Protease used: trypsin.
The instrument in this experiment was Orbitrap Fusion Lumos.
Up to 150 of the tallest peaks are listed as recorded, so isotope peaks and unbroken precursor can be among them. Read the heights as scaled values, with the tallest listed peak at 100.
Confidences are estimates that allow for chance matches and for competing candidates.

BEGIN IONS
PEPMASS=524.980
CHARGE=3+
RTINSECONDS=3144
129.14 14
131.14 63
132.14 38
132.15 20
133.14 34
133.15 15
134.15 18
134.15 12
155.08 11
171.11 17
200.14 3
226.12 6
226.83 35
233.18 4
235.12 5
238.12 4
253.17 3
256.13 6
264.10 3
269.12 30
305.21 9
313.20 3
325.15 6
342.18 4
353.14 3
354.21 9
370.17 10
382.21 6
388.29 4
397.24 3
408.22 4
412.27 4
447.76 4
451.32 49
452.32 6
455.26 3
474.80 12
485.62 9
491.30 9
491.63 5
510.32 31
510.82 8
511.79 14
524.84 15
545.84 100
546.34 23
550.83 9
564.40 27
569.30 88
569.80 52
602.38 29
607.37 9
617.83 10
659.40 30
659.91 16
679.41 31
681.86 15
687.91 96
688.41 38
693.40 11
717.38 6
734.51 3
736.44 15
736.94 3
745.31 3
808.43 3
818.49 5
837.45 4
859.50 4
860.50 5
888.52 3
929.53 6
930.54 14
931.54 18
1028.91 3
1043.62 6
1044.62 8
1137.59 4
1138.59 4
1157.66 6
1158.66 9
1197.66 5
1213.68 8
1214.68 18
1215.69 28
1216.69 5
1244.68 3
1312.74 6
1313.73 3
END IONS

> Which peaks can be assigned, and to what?
129.14: tag reporter, 131.14: tag reporter, 132.14: tag reporter, 132.15: tag reporter, 133.14: tag reporter, 133.15: tag reporter, 134.15: tag reporter, 134.15: tag reporter, 155.08: PG internal, 171.11: a2, 238.12: b3-H2O, 256.13: b3, 269.12: PGN internal, 305.21: tag ion, 342.18: a4, 353.14: b4-NH3, 370.17: b4, 382.21: PGNI internal, 412.27: AAIR internal, 447.76: b9++, 451.32: y1, 452.32: y1 13C, 474.80: y5++, 491.30: y11+++, 491.63: y11+++ 13C, 510.32: y6++, 510.82: y6++ 13C, 545.84: y7++, 546.34: y7++ 13C, 602.38: y8++, 659.40: y9++, 659.91: y9++ 13C, 679.41: y3, 687.91: y10++, 688.41: y10++ 13C, 736.44: y11++, 736.94: y11++ 13C, 818.49: y4-NH3

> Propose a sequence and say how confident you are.
TPGNIAAIRPMK[TMTpro]
How sure: very strong, 99%
Not ruled out: none